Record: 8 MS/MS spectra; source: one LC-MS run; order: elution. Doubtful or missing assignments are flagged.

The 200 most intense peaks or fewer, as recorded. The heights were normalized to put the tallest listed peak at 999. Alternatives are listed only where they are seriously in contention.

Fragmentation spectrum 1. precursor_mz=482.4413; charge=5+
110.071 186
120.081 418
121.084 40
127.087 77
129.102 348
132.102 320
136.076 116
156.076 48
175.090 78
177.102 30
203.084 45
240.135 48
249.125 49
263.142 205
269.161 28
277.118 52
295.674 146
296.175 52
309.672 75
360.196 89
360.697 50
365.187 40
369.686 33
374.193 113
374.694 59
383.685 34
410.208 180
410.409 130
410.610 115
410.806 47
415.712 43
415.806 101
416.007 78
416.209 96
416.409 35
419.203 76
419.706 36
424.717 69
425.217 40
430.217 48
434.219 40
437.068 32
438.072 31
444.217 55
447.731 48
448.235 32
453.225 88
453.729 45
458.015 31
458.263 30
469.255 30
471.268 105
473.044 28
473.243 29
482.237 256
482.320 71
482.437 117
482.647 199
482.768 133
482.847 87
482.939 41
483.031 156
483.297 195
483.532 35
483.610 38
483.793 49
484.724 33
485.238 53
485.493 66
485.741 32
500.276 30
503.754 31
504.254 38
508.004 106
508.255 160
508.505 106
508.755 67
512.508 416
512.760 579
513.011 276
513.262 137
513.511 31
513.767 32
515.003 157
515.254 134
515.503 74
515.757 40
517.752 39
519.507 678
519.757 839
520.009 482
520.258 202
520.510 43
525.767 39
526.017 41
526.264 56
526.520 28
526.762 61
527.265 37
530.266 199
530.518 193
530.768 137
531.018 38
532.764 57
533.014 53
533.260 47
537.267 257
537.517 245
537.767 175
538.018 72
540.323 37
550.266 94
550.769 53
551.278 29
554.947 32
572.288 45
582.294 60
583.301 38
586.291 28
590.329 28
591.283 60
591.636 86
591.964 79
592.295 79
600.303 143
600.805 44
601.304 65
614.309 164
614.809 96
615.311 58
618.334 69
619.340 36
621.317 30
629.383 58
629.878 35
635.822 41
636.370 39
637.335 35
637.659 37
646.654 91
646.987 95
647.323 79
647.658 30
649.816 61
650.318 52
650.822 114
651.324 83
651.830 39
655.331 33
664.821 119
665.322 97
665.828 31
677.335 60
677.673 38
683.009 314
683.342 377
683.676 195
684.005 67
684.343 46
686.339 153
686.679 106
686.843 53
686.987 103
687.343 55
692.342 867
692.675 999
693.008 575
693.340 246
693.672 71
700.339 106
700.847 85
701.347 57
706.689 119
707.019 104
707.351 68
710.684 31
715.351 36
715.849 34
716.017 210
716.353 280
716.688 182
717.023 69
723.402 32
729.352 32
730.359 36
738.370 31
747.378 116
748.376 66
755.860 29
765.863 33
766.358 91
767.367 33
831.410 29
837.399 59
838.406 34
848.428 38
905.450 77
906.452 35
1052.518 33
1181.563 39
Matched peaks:
y1	132.102
y2	263.142
y10²⁺	550.266
y15²⁺	831.410
b4	471.268
b5	618.334
b5²⁺	309.672
b6	747.378
b6²⁺	374.193
b7	848.428
b7²⁺	424.717
b8	905.450
b8²⁺	453.225
b9	1052.518
b9²⁺	526.762
b10	1181.563
b10²⁺	591.283
b11²⁺	655.331
b17³⁺	646.654
b18³⁺	692.342
b19³⁺	716.017
y6-H2O	738.370
y6-H2O²⁺	369.686
b6-H2O²⁺	365.187
b7-H2O²⁺	415.712
b8-H2O²⁺	444.217
b9-H2O²⁺	517.752
int QTRE	515.254
Imm-H	110.071
Imm-F	120.081
Imm-F M+1	121.084
b6²⁺ M+1	374.694
b7²⁺ M+1	425.217
b8²⁺ M+1	453.729
b9²⁺ M+1	527.265
y10²⁺ M+1	550.769
b5 M+1	619.340
b17³⁺ M+1	646.987
b17³⁺ M+2	647.323
b17³⁺ M+3	647.658
b18³⁺ M+1	692.675
b18³⁺ M+2	693.008
b18³⁺ M+3	693.340
b19³⁺ M+1	716.353
b19³⁺ M+2	716.688
b19³⁺ M+3	717.023
b6 M+1	748.376
b8 M+1	906.452
Peptide: RKGEFETGFEKGGQTREHAML 98%

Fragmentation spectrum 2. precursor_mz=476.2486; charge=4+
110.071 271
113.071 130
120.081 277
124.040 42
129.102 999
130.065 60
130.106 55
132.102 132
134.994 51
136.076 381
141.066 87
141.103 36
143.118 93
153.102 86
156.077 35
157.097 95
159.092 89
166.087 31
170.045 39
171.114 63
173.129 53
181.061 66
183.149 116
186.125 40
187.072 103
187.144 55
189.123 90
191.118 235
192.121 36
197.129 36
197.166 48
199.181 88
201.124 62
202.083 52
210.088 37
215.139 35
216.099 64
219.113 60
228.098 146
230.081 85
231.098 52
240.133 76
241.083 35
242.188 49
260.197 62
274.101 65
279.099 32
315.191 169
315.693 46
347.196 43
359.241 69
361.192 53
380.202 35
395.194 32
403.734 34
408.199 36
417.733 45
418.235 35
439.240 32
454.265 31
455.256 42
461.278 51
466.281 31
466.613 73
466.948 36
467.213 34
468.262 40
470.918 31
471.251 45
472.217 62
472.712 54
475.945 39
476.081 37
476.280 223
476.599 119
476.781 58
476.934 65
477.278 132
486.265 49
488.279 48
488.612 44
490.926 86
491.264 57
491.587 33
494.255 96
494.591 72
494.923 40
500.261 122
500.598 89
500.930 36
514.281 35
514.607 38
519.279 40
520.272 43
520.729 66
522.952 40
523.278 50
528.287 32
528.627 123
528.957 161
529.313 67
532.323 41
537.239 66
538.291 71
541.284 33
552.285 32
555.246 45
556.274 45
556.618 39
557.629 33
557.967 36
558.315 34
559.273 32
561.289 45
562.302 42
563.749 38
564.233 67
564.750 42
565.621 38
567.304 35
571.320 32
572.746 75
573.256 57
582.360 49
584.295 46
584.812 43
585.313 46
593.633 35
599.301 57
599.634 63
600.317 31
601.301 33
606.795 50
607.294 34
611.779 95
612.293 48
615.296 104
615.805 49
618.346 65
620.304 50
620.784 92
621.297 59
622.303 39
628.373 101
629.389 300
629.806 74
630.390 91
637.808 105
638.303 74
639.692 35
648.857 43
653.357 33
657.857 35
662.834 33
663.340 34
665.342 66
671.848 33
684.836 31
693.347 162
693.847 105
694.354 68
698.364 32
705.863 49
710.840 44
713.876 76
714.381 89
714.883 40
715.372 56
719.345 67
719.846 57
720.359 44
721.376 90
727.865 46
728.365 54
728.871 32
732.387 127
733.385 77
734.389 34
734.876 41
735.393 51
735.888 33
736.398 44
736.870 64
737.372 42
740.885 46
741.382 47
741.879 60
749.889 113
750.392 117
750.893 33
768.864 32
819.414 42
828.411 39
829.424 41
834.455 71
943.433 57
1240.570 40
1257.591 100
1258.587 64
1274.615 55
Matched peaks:
b2	157.097
b4	408.199
b5	537.239
b6	665.342
b7	828.411
b8	943.433
b8²⁺	472.217
b10²⁺	572.746
b11	1257.591
b12²⁺	693.347
b13²⁺	749.889
b13³⁺	500.261
y2-NH3	187.072
y3-NH3	274.101
y6-NH3	628.373
b9-NH3²⁺	520.729
b10-H2O²⁺	563.749
b10-NH3²⁺	564.233
b11-NH3	1240.570
b11-H2O²⁺	620.304
b11-NH3²⁺	620.784
b12-NH3²⁺	684.836
b13-H2O²⁺	740.885
b13-NH3²⁺	741.382
a2	129.102
a4	380.202
Imm-H	110.071
Imm-Y	136.076
a2 M+1	130.106
b13³⁺ M+1	500.598
b13³⁺ M+2	500.930
b12²⁺ M+1	693.847
b12²⁺ M+2	694.354
b13-NH3²⁺ M+1	741.879
b13²⁺ M+1	750.392
b13²⁺ M+2	750.893
b11 M+1	1258.587
Peptide: GVNHEKYDNSLKIISNA 99%

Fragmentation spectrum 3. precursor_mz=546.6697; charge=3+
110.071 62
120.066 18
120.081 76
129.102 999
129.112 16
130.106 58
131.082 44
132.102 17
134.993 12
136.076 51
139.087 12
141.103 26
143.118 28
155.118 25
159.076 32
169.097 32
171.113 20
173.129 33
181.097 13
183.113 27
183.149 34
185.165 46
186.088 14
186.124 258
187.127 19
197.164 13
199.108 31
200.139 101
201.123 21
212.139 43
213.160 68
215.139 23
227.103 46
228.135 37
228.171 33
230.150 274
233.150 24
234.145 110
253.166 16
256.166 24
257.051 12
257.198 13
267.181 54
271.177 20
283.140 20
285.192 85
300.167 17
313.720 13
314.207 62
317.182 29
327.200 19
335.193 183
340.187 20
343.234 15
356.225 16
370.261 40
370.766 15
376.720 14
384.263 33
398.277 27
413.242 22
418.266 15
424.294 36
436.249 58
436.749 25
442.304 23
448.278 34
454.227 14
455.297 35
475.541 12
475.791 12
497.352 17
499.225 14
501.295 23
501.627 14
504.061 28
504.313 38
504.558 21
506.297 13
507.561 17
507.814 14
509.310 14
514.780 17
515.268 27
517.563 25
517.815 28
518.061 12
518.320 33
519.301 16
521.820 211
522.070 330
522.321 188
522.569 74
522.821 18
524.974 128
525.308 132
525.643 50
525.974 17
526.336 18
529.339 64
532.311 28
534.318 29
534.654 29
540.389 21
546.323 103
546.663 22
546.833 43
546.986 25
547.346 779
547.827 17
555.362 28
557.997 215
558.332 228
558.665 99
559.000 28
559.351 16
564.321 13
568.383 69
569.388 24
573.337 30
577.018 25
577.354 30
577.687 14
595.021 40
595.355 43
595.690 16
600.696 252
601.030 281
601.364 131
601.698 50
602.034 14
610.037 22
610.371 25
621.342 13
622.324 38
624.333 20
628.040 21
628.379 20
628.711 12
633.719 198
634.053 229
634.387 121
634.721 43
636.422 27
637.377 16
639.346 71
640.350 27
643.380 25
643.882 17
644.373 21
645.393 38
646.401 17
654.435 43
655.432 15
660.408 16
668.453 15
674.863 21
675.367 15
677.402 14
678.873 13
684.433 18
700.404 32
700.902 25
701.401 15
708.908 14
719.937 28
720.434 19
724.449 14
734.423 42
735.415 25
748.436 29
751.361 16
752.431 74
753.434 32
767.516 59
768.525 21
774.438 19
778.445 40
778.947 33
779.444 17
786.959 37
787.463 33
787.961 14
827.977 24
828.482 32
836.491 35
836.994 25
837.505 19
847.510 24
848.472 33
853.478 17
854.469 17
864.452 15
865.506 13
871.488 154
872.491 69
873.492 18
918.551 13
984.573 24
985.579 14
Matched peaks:
y1	120.066
y2	233.150
y4	418.266
y5	532.311
y6	645.393
y7	774.438
y8	871.488
y8²⁺	436.249
y9	984.573
y14²⁺	719.937
b2	200.139
b3	271.177
b6	555.362
b7	654.435
b8	767.516
b8²⁺	384.263
y2-H2O	215.139
y3-H2O	343.234
y4-NH3²⁺	201.123
y8-H2O	853.478
y8-NH3	854.469
b2-NH3	183.113
b3-H2O	253.166
b7-H2O	636.422
y8²⁺ M+1	436.749
y6 M+1	646.401
y14²⁺ M+1	720.434
b8 M+1	768.525
y8 M+1	872.491
y8 M+2	873.492
y9 M+1	985.579
Peptide: AKAVGKVIPELNGKLT 45% / AKAVGKVLPELNGKLT 45%
The I/L forms fit the peaks equally well.

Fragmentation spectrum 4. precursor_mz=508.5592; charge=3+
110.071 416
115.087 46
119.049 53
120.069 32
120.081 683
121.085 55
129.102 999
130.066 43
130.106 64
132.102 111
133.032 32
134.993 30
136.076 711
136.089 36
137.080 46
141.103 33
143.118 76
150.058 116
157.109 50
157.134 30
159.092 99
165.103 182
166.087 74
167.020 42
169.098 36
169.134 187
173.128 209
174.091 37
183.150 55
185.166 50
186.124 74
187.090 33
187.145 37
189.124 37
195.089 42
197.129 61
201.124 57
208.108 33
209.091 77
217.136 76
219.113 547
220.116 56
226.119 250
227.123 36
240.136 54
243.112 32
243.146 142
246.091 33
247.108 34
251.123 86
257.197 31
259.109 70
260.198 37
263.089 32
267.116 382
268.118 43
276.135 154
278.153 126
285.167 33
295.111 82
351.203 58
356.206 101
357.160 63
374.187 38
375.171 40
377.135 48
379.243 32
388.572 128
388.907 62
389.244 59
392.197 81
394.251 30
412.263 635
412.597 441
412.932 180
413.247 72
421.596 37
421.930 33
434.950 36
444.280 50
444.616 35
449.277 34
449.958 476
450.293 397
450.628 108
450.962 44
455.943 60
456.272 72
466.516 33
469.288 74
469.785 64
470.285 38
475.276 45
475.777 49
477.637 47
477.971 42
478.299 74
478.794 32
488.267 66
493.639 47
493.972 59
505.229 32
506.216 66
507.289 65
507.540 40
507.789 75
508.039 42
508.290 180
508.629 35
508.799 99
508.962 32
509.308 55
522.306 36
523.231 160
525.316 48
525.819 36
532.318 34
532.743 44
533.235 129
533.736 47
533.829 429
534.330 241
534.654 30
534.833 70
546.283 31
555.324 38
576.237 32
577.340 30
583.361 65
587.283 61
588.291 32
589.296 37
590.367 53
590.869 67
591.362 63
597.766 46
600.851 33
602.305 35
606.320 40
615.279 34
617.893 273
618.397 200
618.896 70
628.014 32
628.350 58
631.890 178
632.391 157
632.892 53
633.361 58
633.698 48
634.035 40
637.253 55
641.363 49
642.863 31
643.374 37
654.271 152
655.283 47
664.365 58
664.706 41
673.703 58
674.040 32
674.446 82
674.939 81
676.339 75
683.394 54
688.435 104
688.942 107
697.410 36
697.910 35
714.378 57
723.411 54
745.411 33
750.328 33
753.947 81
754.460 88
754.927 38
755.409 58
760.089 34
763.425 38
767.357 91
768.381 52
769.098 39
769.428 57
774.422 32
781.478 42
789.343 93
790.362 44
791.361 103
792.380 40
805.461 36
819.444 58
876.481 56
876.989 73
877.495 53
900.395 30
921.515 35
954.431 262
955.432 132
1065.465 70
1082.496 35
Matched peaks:
y1	166.087
y3	351.203
y4	488.267
y6	676.339
y7	791.361
y8	954.431
y9	1082.496
y10²⁺	615.279
b2	295.111
y9-NH3	1065.465
y9-H2O²⁺	532.743
y9-NH3²⁺	533.235
a2	267.116
Imm-H	110.071
Imm-F	120.081
Imm-Y	136.076
Imm-F M+1	121.085
Imm-Y M+1	137.080
a2 M+1	268.118
y9-NH3²⁺ M+1	533.736
y8 M+1	955.432
Peptide: YMFQYDSTHGKF 99%
Apparently also in the isolation window: RQAIAERIKPVLMMNKM, 4+, precursor 508.04. Ions: y1 150.058, y2 278.153, b2 285.167, b3 356.206, y3 392.197, b4 469.288, y6 767.357

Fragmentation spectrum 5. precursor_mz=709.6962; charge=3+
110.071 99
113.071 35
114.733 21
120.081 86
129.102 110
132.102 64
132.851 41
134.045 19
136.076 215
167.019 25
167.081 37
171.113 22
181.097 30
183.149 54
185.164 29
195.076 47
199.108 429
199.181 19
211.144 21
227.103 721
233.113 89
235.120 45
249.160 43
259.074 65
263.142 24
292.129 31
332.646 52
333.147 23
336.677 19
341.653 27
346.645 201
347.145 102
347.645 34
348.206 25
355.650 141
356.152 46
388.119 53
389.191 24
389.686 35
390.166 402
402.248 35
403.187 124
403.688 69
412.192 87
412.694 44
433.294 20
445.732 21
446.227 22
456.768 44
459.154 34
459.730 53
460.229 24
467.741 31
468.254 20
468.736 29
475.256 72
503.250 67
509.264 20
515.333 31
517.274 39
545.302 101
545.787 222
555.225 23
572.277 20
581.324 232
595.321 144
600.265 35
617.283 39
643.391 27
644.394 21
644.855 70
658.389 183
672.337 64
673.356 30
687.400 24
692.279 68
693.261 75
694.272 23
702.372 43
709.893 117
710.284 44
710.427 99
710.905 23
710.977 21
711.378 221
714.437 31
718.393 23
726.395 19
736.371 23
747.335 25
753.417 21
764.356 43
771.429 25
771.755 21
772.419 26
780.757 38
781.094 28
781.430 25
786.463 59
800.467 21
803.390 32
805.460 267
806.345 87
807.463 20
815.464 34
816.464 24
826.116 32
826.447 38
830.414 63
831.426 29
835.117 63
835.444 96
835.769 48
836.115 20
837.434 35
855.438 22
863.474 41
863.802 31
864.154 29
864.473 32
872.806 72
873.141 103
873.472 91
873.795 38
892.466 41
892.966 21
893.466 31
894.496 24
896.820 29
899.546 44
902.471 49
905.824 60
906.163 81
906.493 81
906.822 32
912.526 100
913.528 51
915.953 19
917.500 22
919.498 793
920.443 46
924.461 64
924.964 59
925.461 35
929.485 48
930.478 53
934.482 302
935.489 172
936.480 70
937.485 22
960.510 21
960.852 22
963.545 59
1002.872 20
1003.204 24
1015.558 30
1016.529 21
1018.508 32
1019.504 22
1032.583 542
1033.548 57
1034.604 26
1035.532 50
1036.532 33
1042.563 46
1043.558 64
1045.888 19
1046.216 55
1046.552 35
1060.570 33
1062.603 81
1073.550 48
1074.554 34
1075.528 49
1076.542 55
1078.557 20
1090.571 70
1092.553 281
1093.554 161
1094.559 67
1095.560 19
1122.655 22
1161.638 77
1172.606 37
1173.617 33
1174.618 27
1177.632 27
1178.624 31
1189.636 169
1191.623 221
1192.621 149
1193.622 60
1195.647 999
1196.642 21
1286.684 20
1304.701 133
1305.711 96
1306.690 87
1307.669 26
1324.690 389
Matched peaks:
y1	132.102
y2	263.142
y7	837.434
y8	934.482
y8²⁺	467.741
y11	1191.623
y12	1304.701
b6²⁺	355.650
b7²⁺	412.192
b8²⁺	468.736
b9	1035.532
b10	1092.553
y12-H2O	1286.684
b2-NH3	259.074
b3-NH3	388.119
b4-NH3	459.154
b5-H2O	555.225
b6-H2O	692.279
b6-NH3	693.261
b6-H2O²⁺	346.645
b7-NH3	806.345
b7-H2O²⁺	403.187
b8-H2O²⁺	459.730
b9-NH3	1018.508
b9-H2O²⁺	509.264
b10-NH3	1075.528
b17-NH3²⁺	924.461
int PHI	348.206
Imm-H	110.071
Imm-F	120.081
b6-H2O²⁺ M+1	347.145
b6-H2O²⁺ M+2	347.645
b6²⁺ M+1	356.152
b7-H2O²⁺ M+1	403.688
b7²⁺ M+1	412.694
b8-H2O²⁺ M+1	460.229
b17-NH3²⁺ M+1	924.964
b17-NH3²⁺ M+2	925.461
y8 M+1	935.489
b9-NH3 M+1	1019.504
b9 M+1	1036.532
b10 M+1	1093.554
b10 M+2	1094.559
b10 M+3	1095.560
y11 M+1	1192.621
y11 M+2	1193.622
y12 M+1	1305.711
Peptide: QM[Oxidation]EAPHIIVGTPGRVFDML 90%

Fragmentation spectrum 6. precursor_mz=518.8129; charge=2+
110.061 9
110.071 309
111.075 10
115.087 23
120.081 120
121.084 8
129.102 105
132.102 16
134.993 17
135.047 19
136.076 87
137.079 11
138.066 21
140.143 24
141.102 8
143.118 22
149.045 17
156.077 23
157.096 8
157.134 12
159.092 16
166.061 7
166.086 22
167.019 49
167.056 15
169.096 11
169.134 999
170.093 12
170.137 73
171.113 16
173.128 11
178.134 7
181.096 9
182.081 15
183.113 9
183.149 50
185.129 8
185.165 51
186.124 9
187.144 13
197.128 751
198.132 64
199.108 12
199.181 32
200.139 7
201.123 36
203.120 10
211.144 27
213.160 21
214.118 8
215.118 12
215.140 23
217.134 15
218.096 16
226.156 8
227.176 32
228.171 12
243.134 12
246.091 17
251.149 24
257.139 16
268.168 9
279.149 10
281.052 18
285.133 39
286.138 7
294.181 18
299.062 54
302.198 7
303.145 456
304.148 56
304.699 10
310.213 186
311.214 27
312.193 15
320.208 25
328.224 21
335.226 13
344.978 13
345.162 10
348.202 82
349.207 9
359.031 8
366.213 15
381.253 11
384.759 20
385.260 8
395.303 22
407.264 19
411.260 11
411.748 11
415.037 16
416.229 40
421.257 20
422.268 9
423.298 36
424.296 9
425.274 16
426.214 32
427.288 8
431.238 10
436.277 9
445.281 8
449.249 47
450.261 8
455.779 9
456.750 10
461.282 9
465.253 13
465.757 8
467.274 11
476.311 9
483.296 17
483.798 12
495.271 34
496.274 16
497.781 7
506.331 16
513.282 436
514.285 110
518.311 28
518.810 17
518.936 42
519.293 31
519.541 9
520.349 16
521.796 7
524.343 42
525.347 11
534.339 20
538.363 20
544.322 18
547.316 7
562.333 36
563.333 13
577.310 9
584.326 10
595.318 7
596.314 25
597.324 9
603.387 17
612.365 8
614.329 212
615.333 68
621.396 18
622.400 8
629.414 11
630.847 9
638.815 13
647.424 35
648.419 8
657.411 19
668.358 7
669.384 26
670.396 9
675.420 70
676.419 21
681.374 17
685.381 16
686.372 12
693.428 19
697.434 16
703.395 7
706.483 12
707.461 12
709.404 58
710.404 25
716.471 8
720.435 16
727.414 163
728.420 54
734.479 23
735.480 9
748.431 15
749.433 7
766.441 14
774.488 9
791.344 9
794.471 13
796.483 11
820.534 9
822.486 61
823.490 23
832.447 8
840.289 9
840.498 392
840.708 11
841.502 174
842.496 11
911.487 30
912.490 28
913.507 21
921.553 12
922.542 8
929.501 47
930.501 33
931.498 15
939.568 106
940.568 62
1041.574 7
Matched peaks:
y1	166.086
y2	303.145
y3	416.229
y4	513.282
y5	614.329
y6	727.414
y7	840.498
y8	939.568
b2	197.128
b3	310.213
b4	423.298
b5	524.343
b6	621.396
b7	734.479
b8²⁺	436.277
y2-H2O	285.133
y4-H2O	495.271
y5-H2O	596.314
y6-H2O	709.404
y7-H2O	822.486
y7-H2O²⁺	411.748
y8-H2O	921.553
y8-H2O²⁺	461.282
b5-H2O	506.331
b6-H2O	603.387
b7-H2O	716.471
a2	169.134
a4	395.303
a7	706.483
parent²⁺	518.810
int TP-CO	171.113
int TP-H2O	181.096
int PL-CO	183.149
int VI-CO	185.165
int LT-CO	187.144
int TP	199.108
int IL-CO	199.181
int PL	211.144
int VI	213.160
int LT	215.140
int IL	227.176
int LH	251.149
int LTP-H2O	294.181
int LTP	312.193
int ILT	328.224
int PLH	348.202
int ILTP	425.274
int VILT	427.288
int TPLH	449.249
Imm-H	110.071
Imm-F	120.081
Imm-H M+1	111.075
Imm-F M+1	121.084
a2 M+1	170.137
b2 M+1	198.132
y2-H2O M+1	286.138
y2 M+1	304.148
b3 M+1	311.214
int PLH M+1	349.207
y4-H2O M+1	496.274
y4 M+1	514.285
b5 M+1	525.347
y5 M+1	615.333
b6 M+1	622.400
y6-H2O M+1	710.404
y6 M+1	728.420
b7 M+1	735.480
y7-H2O M+1	823.490
y7 M+1	841.502
y8 M+1	940.568
Peptide: PVILTPLHF 99%

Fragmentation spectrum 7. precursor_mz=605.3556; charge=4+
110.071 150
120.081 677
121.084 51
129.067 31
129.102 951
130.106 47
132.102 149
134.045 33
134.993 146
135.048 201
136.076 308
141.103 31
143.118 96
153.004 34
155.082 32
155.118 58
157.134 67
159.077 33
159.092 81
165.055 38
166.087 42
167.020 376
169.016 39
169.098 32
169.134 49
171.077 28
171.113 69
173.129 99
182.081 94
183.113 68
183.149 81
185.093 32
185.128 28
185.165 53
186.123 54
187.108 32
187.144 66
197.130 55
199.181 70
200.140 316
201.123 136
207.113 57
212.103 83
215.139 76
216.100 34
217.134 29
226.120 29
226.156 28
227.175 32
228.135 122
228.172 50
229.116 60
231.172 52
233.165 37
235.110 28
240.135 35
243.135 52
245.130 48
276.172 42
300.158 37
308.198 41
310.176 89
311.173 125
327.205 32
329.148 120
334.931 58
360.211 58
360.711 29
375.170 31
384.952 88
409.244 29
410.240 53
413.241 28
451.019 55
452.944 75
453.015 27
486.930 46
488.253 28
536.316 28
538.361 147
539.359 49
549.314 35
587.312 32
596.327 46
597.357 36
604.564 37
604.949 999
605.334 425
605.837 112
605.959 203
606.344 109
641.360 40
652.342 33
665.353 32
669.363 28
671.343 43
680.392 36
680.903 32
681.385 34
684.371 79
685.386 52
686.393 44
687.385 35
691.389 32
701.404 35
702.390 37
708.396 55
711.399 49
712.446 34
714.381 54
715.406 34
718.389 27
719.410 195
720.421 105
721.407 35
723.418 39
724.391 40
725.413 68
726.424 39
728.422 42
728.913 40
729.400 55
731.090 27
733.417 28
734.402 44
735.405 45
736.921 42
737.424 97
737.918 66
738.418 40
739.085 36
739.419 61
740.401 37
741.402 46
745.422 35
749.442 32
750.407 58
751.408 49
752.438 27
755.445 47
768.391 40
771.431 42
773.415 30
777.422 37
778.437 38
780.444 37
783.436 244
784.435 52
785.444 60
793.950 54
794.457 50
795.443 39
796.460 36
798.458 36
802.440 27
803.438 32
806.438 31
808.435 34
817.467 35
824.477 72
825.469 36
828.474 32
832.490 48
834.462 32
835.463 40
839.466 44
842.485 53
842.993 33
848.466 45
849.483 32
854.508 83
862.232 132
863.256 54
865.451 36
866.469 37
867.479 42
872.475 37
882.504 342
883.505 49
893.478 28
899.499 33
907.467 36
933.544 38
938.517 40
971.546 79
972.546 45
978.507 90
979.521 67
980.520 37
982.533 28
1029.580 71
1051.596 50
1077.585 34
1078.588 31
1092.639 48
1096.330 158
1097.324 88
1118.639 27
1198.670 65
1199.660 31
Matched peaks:
y1	182.081
y2	310.176
y3	409.244
y6	719.410
y6²⁺	360.211
y7	832.490
y9	1092.639
y18³⁺	731.090
b2	228.135
b3	327.205
b6	725.413
b7	824.477
b8	938.517
b9	1051.596
b10	1198.670
b12²⁺	737.424
b13²⁺	793.950
y6-NH3	702.390
b12-H2O²⁺	728.422
b12-NH3²⁺	728.913
b13-NH3²⁺	785.444
a2	200.140
int PNV	311.173
int PNVV	410.240
Imm-F	120.081
Imm-Y	136.076
Imm-F M+1	121.084
y6²⁺ M+1	360.711
b13²⁺ M+1	794.457
Peptide: NLVQRNVNIFKFIIPNVVKY 99%

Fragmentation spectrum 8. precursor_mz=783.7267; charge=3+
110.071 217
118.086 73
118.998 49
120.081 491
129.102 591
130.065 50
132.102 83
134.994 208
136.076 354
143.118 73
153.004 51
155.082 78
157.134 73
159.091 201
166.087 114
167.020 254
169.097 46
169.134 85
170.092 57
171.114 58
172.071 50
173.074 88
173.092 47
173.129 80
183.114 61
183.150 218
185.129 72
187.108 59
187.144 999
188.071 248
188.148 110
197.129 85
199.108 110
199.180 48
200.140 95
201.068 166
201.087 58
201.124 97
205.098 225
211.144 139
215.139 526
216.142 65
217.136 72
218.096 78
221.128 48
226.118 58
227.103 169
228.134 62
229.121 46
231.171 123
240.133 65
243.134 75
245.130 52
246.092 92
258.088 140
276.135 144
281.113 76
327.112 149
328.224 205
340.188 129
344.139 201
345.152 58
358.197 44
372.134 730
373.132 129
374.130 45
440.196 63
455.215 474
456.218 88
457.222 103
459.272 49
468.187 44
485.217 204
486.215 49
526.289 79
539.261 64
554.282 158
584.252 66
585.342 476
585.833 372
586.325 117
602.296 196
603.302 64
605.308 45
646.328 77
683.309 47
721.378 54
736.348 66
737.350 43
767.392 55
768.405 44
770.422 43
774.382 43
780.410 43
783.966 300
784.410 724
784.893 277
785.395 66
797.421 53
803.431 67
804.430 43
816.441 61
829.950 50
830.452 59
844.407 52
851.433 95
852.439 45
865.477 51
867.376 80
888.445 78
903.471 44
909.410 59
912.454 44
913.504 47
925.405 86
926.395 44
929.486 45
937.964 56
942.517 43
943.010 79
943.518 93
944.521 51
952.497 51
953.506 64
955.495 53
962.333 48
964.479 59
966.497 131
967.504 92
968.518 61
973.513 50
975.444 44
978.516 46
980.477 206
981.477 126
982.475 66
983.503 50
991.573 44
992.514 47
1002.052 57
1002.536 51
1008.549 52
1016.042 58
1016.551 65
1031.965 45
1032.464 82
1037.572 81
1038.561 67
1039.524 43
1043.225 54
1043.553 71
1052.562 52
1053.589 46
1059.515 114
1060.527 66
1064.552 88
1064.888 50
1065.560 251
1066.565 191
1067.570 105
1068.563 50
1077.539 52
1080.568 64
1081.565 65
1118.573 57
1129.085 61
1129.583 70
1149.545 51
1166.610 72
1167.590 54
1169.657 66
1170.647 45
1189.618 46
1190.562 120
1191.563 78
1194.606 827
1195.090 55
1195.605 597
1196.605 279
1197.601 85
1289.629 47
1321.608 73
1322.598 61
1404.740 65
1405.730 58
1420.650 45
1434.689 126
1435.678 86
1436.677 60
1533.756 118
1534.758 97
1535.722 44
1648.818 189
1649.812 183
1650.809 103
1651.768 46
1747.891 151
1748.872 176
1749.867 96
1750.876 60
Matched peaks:
y1	118.086
y2	231.171
y6	602.296
b2	215.139
b3	328.224
b4	459.272
b7	803.431
b8	966.497
b9	1065.560
b10	1194.606
b11²⁺	646.328
b12	1404.740
b13²⁺	767.392
b14	1648.818
b15	1747.891
y19-NH3²⁺	1059.515
b2-H2O	197.129
a2	187.144
a9	1037.572
a10	1166.610
int EPI	340.188
int PCGN	372.134
int PIED	455.215
int PCGNI	485.217
int PIEDV	554.282
Imm-Y	136.076
a2 M+1	188.148
b2 M+1	216.142
int PIED M+1	456.218
y6 M+1	603.302
b7 M+1	804.430
b8 M+1	967.504
b9 M+1	1066.565
b9 M+2	1067.570
b10 M+1	1195.605
b10 M+2	1196.605
b10 M+3	1197.601
b14 M+1	1649.812
b14 M+2	1650.809
Peptide: TILMMGRYVEPIEDVPCGNIV 99%

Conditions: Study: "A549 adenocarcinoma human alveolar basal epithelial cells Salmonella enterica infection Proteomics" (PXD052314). Organisms in this study: Escherichia coli and Homo sapiens. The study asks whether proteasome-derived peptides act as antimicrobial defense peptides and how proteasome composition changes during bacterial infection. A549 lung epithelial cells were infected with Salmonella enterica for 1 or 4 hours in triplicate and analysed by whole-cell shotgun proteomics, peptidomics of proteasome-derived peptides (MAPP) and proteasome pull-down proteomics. Recorded for this sample: strain: A549; material: cells. Protease: none. Fragmentation: HCD; instrument: Orbitrap Exploris 480.